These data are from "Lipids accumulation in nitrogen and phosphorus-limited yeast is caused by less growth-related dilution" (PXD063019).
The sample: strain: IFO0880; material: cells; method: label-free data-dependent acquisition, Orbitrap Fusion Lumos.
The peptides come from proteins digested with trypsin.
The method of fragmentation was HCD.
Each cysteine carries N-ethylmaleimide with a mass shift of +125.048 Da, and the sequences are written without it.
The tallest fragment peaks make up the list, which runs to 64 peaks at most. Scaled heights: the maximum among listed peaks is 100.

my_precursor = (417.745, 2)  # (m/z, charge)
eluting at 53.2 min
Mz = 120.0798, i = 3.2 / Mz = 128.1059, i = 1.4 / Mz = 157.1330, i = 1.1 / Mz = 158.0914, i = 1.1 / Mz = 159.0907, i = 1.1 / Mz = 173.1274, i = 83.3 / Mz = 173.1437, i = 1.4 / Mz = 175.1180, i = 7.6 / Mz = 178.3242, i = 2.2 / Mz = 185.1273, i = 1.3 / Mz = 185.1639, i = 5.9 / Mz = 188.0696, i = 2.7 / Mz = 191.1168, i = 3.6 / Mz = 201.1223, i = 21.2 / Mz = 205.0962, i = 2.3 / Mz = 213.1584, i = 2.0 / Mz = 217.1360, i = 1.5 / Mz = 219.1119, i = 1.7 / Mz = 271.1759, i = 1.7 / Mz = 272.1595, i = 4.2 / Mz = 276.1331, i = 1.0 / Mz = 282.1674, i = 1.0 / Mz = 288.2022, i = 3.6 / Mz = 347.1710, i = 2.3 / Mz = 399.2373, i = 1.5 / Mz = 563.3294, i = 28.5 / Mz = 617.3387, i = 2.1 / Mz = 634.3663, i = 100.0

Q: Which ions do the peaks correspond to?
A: 175.12: y1 +R; 288.20: y2 +L; 563.33: y4 +FQ; 282.17: y4^2; 634.37: y5 +A; 201.12: b2 +SL; 272.16: b3 +A; 158.09: y1-NH3; 271.18: y2-NH3; 399.24: y3-NH3; 617.34: y5-NH3; 173.13: a2; 157.13: LA-CO internal; 185.13: LA internal; 191.12: AF-CO internal; 219.11: AF internal; 276.13: FQ internal; 347.17: AFQ internal; 120.08: imm(F)

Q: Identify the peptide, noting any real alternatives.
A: SLAFQLR - 95%